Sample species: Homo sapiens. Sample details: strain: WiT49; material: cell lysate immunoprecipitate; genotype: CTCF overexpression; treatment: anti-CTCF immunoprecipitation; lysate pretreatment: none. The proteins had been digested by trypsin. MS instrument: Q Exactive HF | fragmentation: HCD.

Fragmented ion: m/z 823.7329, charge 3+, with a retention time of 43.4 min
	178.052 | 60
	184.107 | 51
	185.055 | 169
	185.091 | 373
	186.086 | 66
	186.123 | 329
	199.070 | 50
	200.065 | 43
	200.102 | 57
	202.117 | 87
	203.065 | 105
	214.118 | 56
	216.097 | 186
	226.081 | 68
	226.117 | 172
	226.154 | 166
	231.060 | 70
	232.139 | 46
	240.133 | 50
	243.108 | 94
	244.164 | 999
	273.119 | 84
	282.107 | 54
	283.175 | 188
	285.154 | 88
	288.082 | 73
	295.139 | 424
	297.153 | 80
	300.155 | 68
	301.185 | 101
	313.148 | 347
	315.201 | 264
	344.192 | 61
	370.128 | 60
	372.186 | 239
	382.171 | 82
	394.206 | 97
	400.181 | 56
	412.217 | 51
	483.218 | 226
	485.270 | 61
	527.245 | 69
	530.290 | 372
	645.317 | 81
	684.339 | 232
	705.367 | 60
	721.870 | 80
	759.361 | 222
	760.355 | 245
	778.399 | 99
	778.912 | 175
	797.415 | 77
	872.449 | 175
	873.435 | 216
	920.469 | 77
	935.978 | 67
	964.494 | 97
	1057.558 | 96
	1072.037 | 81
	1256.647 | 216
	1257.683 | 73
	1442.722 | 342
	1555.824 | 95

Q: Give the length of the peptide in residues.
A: Residue count: 23.

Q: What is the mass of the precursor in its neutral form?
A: It is 2468.177 Da, since (m/z − 1.00728) × 3 gives that value.

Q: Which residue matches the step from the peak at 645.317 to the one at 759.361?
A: The residue mass of asparagine (N) is 114.043, which matches the gap of 114.044.

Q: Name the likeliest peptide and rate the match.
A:
- DDPSQSANVLGEAQK(+57.02)LNDSQAPK, strong

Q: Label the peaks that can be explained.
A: 203.065: a2, 226.154: y2-18, 231.060: b2, 244.164: y2, 273.119: SAN internal, 285.154: ANV internal, 295.139: PSQ-18 internal, 297.153: QAP internal, 300.155: LGE internal, 313.148: PSQ internal, 315.201: y3, 372.186: SANV internal, 400.181: PSQS internal, 530.290: y5, 645.317: y6, 684.339: y12-18^2, 721.870: y13^2, 759.361: y7, 778.399: y14^2, 872.449: y8, 920.469: y17^2, 1057.558: y9, 1256.647: y11, 1442.722: y13, 1555.824: y14

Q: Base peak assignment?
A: The peak at m/z 244.164 belongs to y2, i.e. the last 2 residues (PK), charge 1+.

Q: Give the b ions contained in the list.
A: b2.

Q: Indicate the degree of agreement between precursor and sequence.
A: The calculated m/z equals 823.7333; accordingly, the error equals -0.4 ppm.

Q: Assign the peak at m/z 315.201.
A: Assignment for m/z 315.201: y3, i.e. the last 3 residues (APK), charge 1+.